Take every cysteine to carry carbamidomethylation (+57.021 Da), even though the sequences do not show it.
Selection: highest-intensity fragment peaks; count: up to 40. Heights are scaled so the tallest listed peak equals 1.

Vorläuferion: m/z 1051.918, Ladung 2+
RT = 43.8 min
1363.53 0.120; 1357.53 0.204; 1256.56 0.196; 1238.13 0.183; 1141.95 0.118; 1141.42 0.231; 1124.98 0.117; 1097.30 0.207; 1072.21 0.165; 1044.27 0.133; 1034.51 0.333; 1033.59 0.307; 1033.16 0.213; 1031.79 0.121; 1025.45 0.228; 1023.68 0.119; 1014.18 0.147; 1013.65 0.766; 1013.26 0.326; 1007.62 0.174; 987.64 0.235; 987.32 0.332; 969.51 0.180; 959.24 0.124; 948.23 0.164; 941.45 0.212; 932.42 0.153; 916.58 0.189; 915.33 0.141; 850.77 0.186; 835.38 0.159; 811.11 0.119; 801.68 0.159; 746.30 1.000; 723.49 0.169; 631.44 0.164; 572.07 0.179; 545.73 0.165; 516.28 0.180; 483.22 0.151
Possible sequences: {"QDDDDEEDQPAVDQAEQR": "90%"}
PTMs: none | Formula: C81H123N25O41 | Matched intensity: 35% | Bonds covered: 6 of 17 | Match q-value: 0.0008 | Protein: C3H1-type domain-containing protein (AB1Y20_010883, A0AB34IT33) | Position in protein: 282-299 | Order not shown by the fragments: Q1-E7, A11-V12, Q14-R18
Peak labels:
1363.53 0.120 unassigned; 1357.53 0.204 b12; 1256.56 0.196 y11; 1238.13 0.183 unassigned; 1141.95 0.118 unassigned; 1141.42 0.231 y10; 1124.98 0.117 unassigned; 1097.30 0.207 unassigned; 1072.21 0.165 b9-18; 1044.27 0.133 unassigned; 1034.51 0.333 unassigned; 1033.59 0.307 unassigned; 1033.16 0.213 unassigned; 1031.79 0.121 unassigned; 1025.45 0.228 unassigned; 1023.68 0.119 unassigned; 1014.18 0.147 unassigned; 1013.65 0.766 y9; 1013.26 0.326 unassigned; 1007.62 0.174 unassigned; 987.64 0.235 unassigned; 987.32 0.332 unassigned; 969.51 0.180 unassigned; 959.24 0.124 unassigned; 948.23 0.164 unassigned; 941.45 0.212 unassigned; 932.42 0.153 unassigned; 916.58 0.189 y8; 915.33 0.141 unassigned; 850.77 0.186 unassigned; 835.38 0.159 unassigned; 811.11 0.119 unassigned; 801.68 0.159 unassigned; 746.30 1.000 y6; 723.49 0.169 unassigned; 631.44 0.164 y5; 572.07 0.179 b5-17; 545.73 0.165 unassigned; 516.28 0.180 unassigned; 483.22 0.151 unassigned

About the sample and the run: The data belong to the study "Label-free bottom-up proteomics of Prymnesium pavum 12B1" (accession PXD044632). Sample species: Prymnesium parvum. Experimental condition: strain: 12B1; material: lyophilized cell pellet; extract: tryptic peptides (urea/SDS lysate). Protease for the digest: trypsin. The instrument was Orbitrap Fusion, and the fragmentation method was CID. Fragment masses are of low resolution, good to about 0.5 m/z.